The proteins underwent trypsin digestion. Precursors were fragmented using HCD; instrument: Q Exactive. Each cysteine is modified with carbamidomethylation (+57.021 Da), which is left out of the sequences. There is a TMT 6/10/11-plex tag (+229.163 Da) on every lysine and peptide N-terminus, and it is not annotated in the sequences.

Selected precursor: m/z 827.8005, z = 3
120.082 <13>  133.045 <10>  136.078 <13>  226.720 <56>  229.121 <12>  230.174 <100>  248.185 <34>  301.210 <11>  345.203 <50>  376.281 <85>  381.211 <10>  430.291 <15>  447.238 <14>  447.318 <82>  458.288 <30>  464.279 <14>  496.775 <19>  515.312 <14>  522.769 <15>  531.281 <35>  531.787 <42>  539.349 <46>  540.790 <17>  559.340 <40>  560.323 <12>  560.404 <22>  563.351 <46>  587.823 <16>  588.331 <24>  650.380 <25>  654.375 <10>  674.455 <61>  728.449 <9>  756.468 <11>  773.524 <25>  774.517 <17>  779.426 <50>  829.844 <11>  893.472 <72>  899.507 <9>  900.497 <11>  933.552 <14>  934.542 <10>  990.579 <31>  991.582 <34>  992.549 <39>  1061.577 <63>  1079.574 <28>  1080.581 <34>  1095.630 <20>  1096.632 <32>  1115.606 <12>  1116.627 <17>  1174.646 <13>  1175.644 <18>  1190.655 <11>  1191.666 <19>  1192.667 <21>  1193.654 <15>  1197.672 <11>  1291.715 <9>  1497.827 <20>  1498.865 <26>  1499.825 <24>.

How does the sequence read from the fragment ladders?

The neutral mass is 2480.380 Da for the 3+ precursor at m/z 827.8005.

Start at 19.018 (water plus a proton) and follow the y series from the C-terminus:
y1 376.281: +357.263 = K(+229.16)
y2 447.318: +71.037 = A
y3 560.404: +113.086 = L/I
y4 674.455: +114.051 = N
y5 773.524: +99.069 = V
y6 933.552: +160.028 = C(+57.02)
y7 990.579: +57.027 = G
y9 1190.655: +200.076 = a gap that may be A + E (this step gives no order)
Difference between MH+ and the last y ion: 1290.73 = a stretch that the mass alone does not identify

In the b series, reading runs from the N-terminus and begins at a proton (1.007):
b1 301.210: +300.203 = A with the terminal +229.16
b2 464.279: +163.069 = Y
b3 563.351: +99.072 = V
b4 650.380: +87.029 = S
b5 779.426: +129.046 = E
b6 893.472: +114.046 = N
b7 992.549: +99.077 = V
b8 1079.574: +87.025 = S
b9 1192.667: +113.093 = L/I

Across the two ladders, b 1192.667 to the complement of y 1190.655: 99.07 = V

Partial sequence: AYVSENVSLV<gap 200.076>GCVNLAK. Each L may be isoleucine.

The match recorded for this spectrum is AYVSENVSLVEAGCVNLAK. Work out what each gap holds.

200.076 = EA (calculated 200.080)
The peptide's calculated mass is 2480.335 Da.

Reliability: 99%
Peak identities: [(133.05, "imm(C(cam))"), (136.08, "imm(Y)"), (229.12, "internal VE"), (230.17, "whole tag"), (301.21, "b1"), (376.28, "y1"), (430.29, "y2-NH3"), (447.32, "y2"), (464.28, "b2"), (560.40, "y3"), (563.35, "b3"), (650.38, "b4"), (674.46, "y4"), (773.52, "y5"), (774.52, "y5 isotope"), (779.43, "b5"), (893.47, "b6"), (933.55, "y6"), (934.54, "y6 isotope"), (990.58, "y7"), (991.58, "y7 isotope"), (992.55, "b7"), (1079.57, "b8"), (1080.58, "b8 isotope"), (1174.65, "b9-H2O"), (1175.64, "b9-NH3"), (1190.66, "y9"), (1192.67, "b9"), (1193.65, "b9 isotope"), (1291.72, "b10")]